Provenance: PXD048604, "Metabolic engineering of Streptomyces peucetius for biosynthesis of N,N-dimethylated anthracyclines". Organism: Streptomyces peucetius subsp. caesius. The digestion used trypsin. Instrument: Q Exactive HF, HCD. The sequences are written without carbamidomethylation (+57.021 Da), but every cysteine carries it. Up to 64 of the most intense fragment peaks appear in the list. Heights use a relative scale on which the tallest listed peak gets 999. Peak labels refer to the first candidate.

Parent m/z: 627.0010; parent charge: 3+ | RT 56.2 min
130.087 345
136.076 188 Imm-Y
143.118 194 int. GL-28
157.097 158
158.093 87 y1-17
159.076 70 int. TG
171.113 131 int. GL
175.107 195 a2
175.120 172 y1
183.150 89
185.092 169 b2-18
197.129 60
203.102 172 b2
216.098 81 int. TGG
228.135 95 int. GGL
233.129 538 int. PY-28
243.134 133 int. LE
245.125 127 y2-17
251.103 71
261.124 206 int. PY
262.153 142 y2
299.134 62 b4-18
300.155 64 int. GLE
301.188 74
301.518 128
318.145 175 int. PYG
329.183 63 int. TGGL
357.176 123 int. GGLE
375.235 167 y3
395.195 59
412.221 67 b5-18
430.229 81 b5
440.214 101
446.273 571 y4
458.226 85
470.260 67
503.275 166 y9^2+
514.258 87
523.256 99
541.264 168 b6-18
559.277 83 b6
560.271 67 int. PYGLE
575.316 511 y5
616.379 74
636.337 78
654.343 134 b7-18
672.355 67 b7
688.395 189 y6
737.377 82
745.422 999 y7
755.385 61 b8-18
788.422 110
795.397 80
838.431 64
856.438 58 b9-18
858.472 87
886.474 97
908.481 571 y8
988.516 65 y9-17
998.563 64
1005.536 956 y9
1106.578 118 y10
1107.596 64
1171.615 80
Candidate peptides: {"TTGGLELTTPYGLEAISR": "99%"}
Modifications: none
Theoretical neutral mass: 1877.9735 Da
Cleavages seen: 14 of 17
Protein's organism: Streptomyces peucetius
Stretches of unproven order: G3-L5